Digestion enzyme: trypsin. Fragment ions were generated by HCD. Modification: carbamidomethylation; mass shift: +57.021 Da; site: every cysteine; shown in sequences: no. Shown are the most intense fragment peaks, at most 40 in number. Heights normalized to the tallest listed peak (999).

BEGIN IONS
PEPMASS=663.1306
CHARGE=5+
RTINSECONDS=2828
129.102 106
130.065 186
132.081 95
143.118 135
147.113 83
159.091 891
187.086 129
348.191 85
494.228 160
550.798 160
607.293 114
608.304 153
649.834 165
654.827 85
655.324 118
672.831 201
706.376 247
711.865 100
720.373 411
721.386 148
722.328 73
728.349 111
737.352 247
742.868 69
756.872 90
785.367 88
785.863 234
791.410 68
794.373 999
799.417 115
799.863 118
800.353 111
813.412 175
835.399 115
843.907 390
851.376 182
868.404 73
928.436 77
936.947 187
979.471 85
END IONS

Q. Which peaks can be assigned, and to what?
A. y1+ +K at 147.113; y4+ +SME at 494.228; y6+ +VI at 706.376; y9++ +HTR at 550.798; y11++ +ED at 672.831; y12++ +E at 737.352; y13++ +N at 794.373; y14++ +V at 843.907; y15++ +W at 936.947; b6+ at 722.328; b7+ +E at 851.376; b8+ +K at 979.471; b10++ +SF at 607.293; b12++ +LI at 720.373; b13++ +W at 813.412; y1-H2O+ at 129.102; y12-H2O++ at 728.349; y13-H2O++ at 785.367; y13-NH3++ at 785.863; y14-NH3++ at 835.399; y15-NH3++ at 928.436; b11-H2O++ at 654.827; b11-NH3++ at 655.324; b12-NH3++ at 711.865; a2+ at 143.118; internal-SFL at 348.191; Imm-W at 159.091

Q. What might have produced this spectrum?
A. GIWHNNEKSFLIWVNEEDHTRVISMEK
Reliability: high

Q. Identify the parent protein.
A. Creatine kinase U-type, mitochondrial (CKMT1A, P12532), residues 249 to 275.